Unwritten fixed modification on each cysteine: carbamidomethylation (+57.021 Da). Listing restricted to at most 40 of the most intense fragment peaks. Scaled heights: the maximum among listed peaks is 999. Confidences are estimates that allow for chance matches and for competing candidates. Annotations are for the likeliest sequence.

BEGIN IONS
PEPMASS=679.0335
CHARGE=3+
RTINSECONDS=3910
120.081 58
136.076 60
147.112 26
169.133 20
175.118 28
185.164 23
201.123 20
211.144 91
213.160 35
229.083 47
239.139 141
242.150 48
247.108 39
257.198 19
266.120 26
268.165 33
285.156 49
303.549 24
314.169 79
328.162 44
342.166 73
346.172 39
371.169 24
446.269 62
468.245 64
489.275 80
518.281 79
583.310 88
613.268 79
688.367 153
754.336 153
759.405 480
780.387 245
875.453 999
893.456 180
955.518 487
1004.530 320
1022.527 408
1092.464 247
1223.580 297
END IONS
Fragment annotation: [(955.518, "y(11)"), (759.405, "y(9)"), (688.367, "y(8)"), (583.310, "b(5)"), (314.169, "a(3)"), (342.166, "b(3)"), (285.156, "internal VAGG"), (242.150, "internal LAG"), (229.083, "b(2)"), (268.165, "internal VAP"), (147.112, "y(1)")]
Interpretation: [Formyl]-AELQLAGGAAVAPVAGGVEAAGK
Confidence: very low, 35%

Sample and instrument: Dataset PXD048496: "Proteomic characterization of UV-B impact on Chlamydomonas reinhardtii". This sample is of Chlamydomonas reinhardtii origin. The study examines how UV-B exposure changes the proteome of the green alga Chlamydomonas reinhardtii, with attention to photoprotection and light-harvesting complex proteins. Cells were exposed to UV-B or kept under a UV-B-blocking filter, both under dim white light, for 16 h, in three biological replicates each. Experimental condition: material: cells, membrane-enriched pellet; treatment: UV-B; time: 16 h; medium: High Salt Medium. Digestion was done with trypsin. The instrument was Q Exactive HF.